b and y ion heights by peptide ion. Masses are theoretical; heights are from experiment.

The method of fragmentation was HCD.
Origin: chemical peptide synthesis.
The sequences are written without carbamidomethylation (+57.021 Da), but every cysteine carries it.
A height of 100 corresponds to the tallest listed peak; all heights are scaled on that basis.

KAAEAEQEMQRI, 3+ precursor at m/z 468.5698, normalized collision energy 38
• mass=132.102;height=7 y1+
• mass=200.139;height=7 b2+
• mass=271.176;height=27 b3+
• mass=274.155;height=6 y4++
• mass=288.203;height=33 y2+
• mass=300.653;height=2 b6++
• mass=400.219;height=32 b4+
• mass=416.262;height=78 y3+
• mass=471.256;height=62 b5+
• mass=547.302;height=100 y4+
• mass=600.299;height=31 b6+
• mass=676.345;height=62 y5+
• mass=728.357;height=9 b7+
• mass=804.403;height=15 y6+
• mass=857.400;height=3 b8+

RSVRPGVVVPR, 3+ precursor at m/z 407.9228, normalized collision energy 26
• mass=175.119;height=19 y1+
• mass=250.159;height=56 b4++
• mass=272.172;height=18 y2+
• mass=327.196;height=4 b6++
• mass=343.209;height=6 b3+
• mass=362.229;height=25 y7++
• mass=371.240;height=24 y3+
• mass=376.730;height=4 b7++
• mass=426.264;height=19 b8++
• mass=470.309;height=66 y4+
• mass=475.798;height=100 b9++
• mass=489.814;height=11 y9++
• mass=499.310;height=5 b4+
• mass=524.325;height=20 b10++
• mass=533.330;height=78 y10++
• mass=569.377;height=14 y5+
• mass=626.398;height=10 y6+
• mass=723.451;height=37 y7+

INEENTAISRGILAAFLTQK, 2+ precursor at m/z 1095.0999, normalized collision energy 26
• mass=147.113;height=6 y1+
• mass=228.134;height=6 b2+
• mass=275.171;height=40 y2+
• mass=376.219;height=100 y3+
• mass=489.303;height=53 y4+
• mass=636.372;height=68 y5+
• mass=707.409;height=48 y6+
• mass=741.899;height=21 b14++
• mass=777.418;height=37 b15++
• mass=778.446;height=54 y7+
• mass=850.952;height=39 b16++
• mass=852.494;height=27 y16++
• mass=891.530;height=30 y8+
• mass=907.494;height=25 b17++
• mass=917.015;height=39 y17++
• mass=958.018;height=31 b18++
• mass=981.536;height=20 y18++
• mass=1022.047;height=25 b19++
• mass=1061.635;height=11 y10+
• mass=1128.564;height=12 b10+
• mass=1298.670;height=23 b12+
• mass=1304.769;height=23 y12+
• mass=1411.754;height=23 b13+
• mass=1482.791;height=37 b14+
• mass=1553.828;height=35 b15+
• mass=1700.897;height=9 b16+
• mass=1813.981;height=12 b17+

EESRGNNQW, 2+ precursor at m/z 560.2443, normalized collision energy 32
• mass=205.097;height=81 y1+
• mass=259.092;height=14 b2+
• mass=333.156;height=4 y2+
• mass=394.170;height=8 b7++
• mass=458.199;height=12 b8++
• mass=559.247;height=7 b5+
• mass=673.290;height=36 b6+
• mass=787.333;height=85 b7+
• mass=861.396;height=34 y7+
• mass=915.391;height=100 b8+
• mass=990.439;height=6 y8+

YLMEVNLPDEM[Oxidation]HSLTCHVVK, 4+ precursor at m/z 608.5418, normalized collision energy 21
• mass=147.113;height=1 y1+
• mass=277.155;height=13 b2+
• mass=408.195;height=1 b3+
• mass=472.255;height=1 y8++
• mass=523.578;height=35 y13+++
• mass=537.238;height=5 b4+
• mass=561.273;height=4 y14+++
• mass=599.287;height=6 y15+++
• mass=632.310;height=3 y16+++
• mass=636.306;height=4 b5+
• mass=719.004;height=16 y18+++
• mass=736.337;height=6 y12++
• mass=750.349;height=25 b6+
• mass=756.699;height=1 y19+++
• mass=784.863;height=100 y13++
• mass=841.405;height=6 y14++
• mass=863.433;height=4 b7+
• mass=898.427;height=5 y15++
• mass=947.961;height=5 y16++
• mass=1012.482;height=1 y17++

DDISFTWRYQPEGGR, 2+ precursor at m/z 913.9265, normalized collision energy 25
• mass=175.119;height=4 y1+
• mass=289.162;height=12 y3+
• mass=344.145;height=2 b3+
• mass=431.177;height=1 b4+
• mass=515.257;height=6 y5+
• mass=574.783;height=2 y9++
• mass=625.307;height=2 y10++
• mass=698.841;height=1 y11++
• mass=742.357;height=2 y12++
• mass=798.900;height=100 y13++
• mass=806.379;height=3 y7+
• mass=856.413;height=48 y14++
• mass=1021.474;height=1 b8+
• mass=1312.596;height=3 b10+
• mass=1538.691;height=1 b12+

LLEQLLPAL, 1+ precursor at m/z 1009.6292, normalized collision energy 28
• mass=132.102;height=1 y1+
• mass=203.139;height=1 y2+
• mass=227.175;height=12 b2+
• mass=300.192;height=20 y3+
• mass=356.218;height=8 b3+
• mass=413.276;height=12 y4+
• mass=484.277;height=50 b4+
• mass=526.360;height=1 y5+
• mass=597.361;height=100 b5+
• mass=654.419;height=1 y6+
• mass=710.445;height=43 b6+
• mass=807.497;height=1 b7+
• mass=878.535;height=3 b8+

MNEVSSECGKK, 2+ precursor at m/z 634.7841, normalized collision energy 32
• mass=147.113;height=13 y1+
• mass=246.091;height=51 b2+
• mass=375.133;height=50 b3+
• mass=492.260;height=14 y4+
• mass=569.264;height=20 y10++
• mass=708.334;height=21 y6+
• mass=795.367;height=100 y7+
• mass=894.435;height=56 y8+
• mass=1023.478;height=49 y9+
• mass=1137.521;height=18 y10+

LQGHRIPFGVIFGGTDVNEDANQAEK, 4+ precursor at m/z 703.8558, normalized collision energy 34
• mass=147.113;height=36 y1+
• mass=242.150;height=5 b2+
• mass=268.161;height=6 b7+++
• mass=276.155;height=11 y2+
• mass=299.171;height=4 b3+
• mass=347.193;height=17 y3+
• mass=475.251;height=12 y4+
• mass=503.783;height=4 b9++
• mass=589.294;height=29 y5+
• mass=609.859;height=52 b11++
• mass=660.331;height=41 y6+
• mass=683.393;height=29 b12++
• mass=705.415;height=15 b6+
• mass=711.904;height=26 b13++
• mass=740.415;height=22 b14++
• mass=775.358;height=48 y7+
• mass=790.938;height=9 b15++
• mass=848.452;height=100 b16++
• mass=897.986;height=10 b17++
• mass=904.401;height=24 y8+
• mass=1018.444;height=30 y9+
• mass=1218.711;height=14 b11+